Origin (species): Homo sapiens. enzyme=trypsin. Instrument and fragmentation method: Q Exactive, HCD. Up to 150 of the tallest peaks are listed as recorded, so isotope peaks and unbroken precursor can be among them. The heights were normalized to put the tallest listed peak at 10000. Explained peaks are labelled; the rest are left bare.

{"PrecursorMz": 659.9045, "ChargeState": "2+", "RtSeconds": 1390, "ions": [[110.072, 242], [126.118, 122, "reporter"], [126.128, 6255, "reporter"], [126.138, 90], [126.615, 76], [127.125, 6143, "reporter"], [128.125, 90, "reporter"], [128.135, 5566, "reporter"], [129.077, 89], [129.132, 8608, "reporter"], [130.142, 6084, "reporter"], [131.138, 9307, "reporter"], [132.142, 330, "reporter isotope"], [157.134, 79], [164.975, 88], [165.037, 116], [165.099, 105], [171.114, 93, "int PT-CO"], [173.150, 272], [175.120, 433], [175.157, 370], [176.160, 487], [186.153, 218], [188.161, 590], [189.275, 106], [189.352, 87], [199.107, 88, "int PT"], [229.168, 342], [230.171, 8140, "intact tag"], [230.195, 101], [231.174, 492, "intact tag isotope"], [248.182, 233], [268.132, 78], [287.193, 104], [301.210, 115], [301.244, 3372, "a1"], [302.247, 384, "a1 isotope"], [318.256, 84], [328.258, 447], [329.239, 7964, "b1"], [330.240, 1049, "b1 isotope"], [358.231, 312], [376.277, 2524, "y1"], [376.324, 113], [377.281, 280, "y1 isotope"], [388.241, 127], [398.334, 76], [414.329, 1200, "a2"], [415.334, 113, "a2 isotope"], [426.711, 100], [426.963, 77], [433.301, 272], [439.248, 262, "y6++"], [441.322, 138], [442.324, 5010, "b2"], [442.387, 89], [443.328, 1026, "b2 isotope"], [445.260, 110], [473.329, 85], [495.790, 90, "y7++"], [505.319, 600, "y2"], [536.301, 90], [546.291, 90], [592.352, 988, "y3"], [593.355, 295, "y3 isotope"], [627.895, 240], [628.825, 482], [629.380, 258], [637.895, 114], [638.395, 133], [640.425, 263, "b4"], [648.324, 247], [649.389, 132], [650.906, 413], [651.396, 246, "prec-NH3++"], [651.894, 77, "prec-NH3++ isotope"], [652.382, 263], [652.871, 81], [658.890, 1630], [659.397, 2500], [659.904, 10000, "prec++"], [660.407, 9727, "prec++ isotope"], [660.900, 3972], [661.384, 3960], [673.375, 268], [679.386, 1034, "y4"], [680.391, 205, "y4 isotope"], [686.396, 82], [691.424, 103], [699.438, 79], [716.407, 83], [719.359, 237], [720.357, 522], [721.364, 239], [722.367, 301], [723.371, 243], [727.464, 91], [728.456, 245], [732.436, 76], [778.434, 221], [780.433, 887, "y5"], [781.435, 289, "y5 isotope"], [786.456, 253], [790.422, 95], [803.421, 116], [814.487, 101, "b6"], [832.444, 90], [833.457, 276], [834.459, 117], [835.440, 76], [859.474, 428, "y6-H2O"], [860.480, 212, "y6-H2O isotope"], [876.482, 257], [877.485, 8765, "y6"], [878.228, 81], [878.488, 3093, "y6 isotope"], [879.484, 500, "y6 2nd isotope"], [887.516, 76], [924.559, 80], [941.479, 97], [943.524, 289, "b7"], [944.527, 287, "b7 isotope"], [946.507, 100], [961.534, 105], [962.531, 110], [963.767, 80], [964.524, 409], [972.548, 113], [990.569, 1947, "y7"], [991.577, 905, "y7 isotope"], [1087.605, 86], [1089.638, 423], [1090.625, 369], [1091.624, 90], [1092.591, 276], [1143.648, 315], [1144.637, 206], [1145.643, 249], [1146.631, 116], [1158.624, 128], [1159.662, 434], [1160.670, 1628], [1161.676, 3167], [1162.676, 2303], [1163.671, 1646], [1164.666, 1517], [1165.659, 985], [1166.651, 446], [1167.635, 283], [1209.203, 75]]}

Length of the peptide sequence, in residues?
Its length is 8 residues.

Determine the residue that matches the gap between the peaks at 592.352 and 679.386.
The step is 87.034; serine (S) has residue mass 87.032 and matches it.

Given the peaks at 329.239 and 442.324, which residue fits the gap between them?
The observed gap, 113.085, agrees with the residue mass of leucine or isoleucine (L/I), 113.084.

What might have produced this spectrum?
1) (+229.16)-VIPTSSEK(+229.16) (confidence 0.99)

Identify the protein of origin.
Matrix-remodeling-associated protein 5 (MXRA5, Q9NR99), residues 2387 to 2394.

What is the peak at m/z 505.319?
The ion at m/z 505.319 is y2, corresponding to the last 2 residues (EK), charge 1+.

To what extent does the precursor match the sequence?
m/z (calc) = 659.9028; error = +2.6 ppm.

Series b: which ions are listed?
b1, b2, b4, b6 and b7.